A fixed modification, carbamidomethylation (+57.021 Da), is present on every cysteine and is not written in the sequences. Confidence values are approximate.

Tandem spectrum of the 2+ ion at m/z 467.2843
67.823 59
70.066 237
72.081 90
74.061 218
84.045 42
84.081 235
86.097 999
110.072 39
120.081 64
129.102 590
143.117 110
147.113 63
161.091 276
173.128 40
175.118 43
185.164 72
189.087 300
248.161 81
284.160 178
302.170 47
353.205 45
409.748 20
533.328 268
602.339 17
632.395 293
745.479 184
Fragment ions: 72.081 imm. V, 74.061 a1, 84.081 imm. K-NH3, 86.097 imm. L/I, 129.102 y1-H2O, 147.113 y1, 161.091 a2, 189.087 b2, 248.161 y2, 284.160 b3-H2O, 302.170 b3, 533.328 y5, 632.395 y6, 745.479 y7
Hits:
* TSLVTALTK, probability 99%
PTMs: none
Formula: C41H76N10O14
Intensity explained: 83%
Cleavages seen: 5 of 8
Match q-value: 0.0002
Source protein: Guanylate kinase (gmk, Q88C87)
Position in protein: 20-28
Protein's organism: Pseudomonas putida
Measured neutral mass: 932.554 Da
Order not shown by the fragments: T1-S2, T5-L7

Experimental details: organism=Pseudomonas putida KT2440. Sample conditions: strain: PaW85 (KT2440 isogenic); material: whole cells; genotype: truA deletion; medium: M9 glucose + casamino acids; time: mid-log phase. The digesting enzyme was trypsin. Instrument = LTQ Orbitrap XL.